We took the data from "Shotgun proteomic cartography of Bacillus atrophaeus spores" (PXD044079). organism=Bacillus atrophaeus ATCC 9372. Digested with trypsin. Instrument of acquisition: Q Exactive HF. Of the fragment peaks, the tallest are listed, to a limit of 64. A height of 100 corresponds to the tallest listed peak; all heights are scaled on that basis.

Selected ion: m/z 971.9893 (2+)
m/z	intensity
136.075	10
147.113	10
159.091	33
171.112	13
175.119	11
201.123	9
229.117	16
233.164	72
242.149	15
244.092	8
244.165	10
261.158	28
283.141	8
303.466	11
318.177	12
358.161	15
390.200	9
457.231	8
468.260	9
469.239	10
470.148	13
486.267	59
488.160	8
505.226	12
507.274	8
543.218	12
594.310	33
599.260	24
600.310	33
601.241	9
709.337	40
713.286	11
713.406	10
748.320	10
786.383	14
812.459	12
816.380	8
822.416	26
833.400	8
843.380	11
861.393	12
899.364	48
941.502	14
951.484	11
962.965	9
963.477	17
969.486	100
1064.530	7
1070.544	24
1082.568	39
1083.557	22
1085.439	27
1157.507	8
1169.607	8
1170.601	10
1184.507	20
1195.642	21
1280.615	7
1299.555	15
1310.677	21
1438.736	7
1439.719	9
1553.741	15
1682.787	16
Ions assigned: 147.113 y1 +K, 507.274 y5, 594.310 y6 +S, 709.337 y7 +D, 822.416 y8 +I, 969.486 y9 +F, 1082.568 y10 +I, 1195.642 y11 +L, 1310.677 y12 +D, 1438.736 y13 +Q, 1553.741 y14 +D, 1682.787 y15 +E, 261.158 b2 +FI, 390.200 b3 +E, 505.226 b4 +D, 748.320 b6 +QD, 861.393 b7 +L, 951.484 y9-H2O, 833.400 y15-NH3++, 843.380 b7-H2O, 233.164 a2, 962.965 parent-H2O++, 963.477 parent-NH3++, 201.123 internal DL-CO, 229.117 internal DL, 244.092 internal DQ, 358.161 internal IED, 488.160 internal EDQD
Match: FIEDQDLIFIDSGTTTK, 99%
Mods: none
Molecular formula: C87H135N19O31
Calculated mass: 1941.9571 Da
Bond coverage: 12 of 16
Taxon: Bacillus atrophaeus
Precursor neutral mass: 1941.964 Da
Order not fixed by the main ion series: F1-I2, G13-T16